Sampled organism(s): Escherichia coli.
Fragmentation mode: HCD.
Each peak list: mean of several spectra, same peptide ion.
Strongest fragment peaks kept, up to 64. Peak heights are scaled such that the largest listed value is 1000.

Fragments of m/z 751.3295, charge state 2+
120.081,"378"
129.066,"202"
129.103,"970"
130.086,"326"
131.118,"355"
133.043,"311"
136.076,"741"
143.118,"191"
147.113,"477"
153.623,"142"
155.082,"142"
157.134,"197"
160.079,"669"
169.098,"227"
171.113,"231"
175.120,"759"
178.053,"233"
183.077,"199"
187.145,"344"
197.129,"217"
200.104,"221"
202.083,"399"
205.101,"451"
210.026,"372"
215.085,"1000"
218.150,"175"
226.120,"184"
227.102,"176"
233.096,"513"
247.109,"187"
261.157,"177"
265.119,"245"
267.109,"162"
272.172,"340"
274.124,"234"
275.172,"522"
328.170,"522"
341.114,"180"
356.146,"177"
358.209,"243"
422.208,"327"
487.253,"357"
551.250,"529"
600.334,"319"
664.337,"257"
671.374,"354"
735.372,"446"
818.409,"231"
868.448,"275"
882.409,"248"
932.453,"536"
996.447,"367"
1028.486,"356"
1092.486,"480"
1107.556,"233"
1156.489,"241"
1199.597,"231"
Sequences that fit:
- MTLC(+57.02)NM(+15.99)AIEM(+15.99)GAK	very strong
Mods: carbamidomethylation on C4, oxidation on M6 and oxidation on M10
Elemental formula: C59H104N16O21S4
Theoretical neutral mass: 1500.6445 Da
Backbone bonds with an ion: 11 of 12
Source protein: 3-isopropylmalate dehydratase large subunit (leuC, P0A6A6)
Protein positions: 217-229
Peak annotations: 129.103 (y1-H2O), 130.086 (y1-NH3), 133.043 (imm(C(cam))), 147.113 (y1), 205.101 (a2), 215.085 (b2-H2O), 218.150 (y2), 233.096 (b2), 275.172 (y3), 328.170 (b3-H2O), 358.209 (y4-CH4SO), 422.208 (y4), 487.253 (y5-CH4SO), 551.250 (y5), 600.334 (y6-CH4SO), 664.337 (y6), 671.374 (y7-CH4SO), 735.372 (y7), 818.409 (y8-CH4SO), 882.409 (y8), 932.453 (y9-CH4SO), 996.447 (y9), 1092.486 (y10-CH4SO), 1156.489 (y10)